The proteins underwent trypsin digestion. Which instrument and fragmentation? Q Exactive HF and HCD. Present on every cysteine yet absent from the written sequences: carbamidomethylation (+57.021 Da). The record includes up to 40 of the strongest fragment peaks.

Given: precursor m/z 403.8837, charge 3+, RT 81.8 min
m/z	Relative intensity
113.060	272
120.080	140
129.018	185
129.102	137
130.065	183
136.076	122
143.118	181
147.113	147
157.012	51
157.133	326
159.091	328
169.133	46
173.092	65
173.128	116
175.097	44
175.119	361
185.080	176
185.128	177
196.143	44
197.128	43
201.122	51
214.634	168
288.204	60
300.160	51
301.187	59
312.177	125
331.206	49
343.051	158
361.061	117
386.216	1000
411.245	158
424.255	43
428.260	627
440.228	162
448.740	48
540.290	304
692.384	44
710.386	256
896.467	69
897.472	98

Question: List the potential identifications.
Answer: LAEWGIEVHR (confidence 0.99)

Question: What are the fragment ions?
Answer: 175.12 y1, 312.18 y2, 411.25 y3, 540.29 y4, 710.39 y6, 896.47 y7, 448.74 y7(2+), 185.13 b2, 692.38 y6-18, 440.23 y7-17(2+), 157.13 a2, 159.09 imm. W